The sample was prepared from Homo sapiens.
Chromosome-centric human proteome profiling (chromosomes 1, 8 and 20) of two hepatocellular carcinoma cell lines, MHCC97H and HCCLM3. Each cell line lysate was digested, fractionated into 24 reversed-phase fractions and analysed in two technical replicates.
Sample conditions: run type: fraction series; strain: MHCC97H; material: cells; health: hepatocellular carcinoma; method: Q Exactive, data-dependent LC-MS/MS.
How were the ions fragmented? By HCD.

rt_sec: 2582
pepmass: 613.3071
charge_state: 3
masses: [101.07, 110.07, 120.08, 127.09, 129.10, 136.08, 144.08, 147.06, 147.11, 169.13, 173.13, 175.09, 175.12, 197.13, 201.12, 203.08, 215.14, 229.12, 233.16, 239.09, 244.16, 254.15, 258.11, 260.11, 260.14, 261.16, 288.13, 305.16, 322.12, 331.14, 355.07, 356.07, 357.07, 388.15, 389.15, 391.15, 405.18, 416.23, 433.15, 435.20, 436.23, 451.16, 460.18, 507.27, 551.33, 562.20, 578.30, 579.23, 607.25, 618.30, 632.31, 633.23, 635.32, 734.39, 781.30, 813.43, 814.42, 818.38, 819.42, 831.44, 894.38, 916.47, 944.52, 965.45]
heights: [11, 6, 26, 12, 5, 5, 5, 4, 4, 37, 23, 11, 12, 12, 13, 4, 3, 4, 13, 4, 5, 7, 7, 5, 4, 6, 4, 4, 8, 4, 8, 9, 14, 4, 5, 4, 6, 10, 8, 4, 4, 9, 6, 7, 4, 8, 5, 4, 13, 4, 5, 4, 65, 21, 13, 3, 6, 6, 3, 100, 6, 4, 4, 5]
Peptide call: [+43.0058]-AMQEFMILPVGAANFR (confident)
Chemical formula: C82H128N22O22S2 | Precursor error: -1.1 ppm | Bond coverage: 9 of 15 | Protein match: Alpha-enolase (ENO1, P06733) | Location: 164-179 | Taxon: Homo sapiens | Residues the ladder does not order: A1-M6, N14-F15
Fragment matches: 101.07 immonium Q, 120.08 immonium F, 169.13 int. PV-CO, 175.12 y(1), 197.13 int. PV, 254.15 int. PVG, 258.11 int. QE, 260.11 int. MQ, 305.16 y(2)-NH3, 389.15 int. MQE, 405.18 int. QEF, 416.23 y(8)²⁺, 436.23 y(3), 507.27 y(4), 578.30 y(5), 618.30 y(6)-NH3, 633.23 b(5)-NH3, 635.32 y(6), 734.39 y(7), 781.30 b(6), 814.42 y(8)-NH3, 831.44 y(8), 894.38 b(7), 944.52 y(9)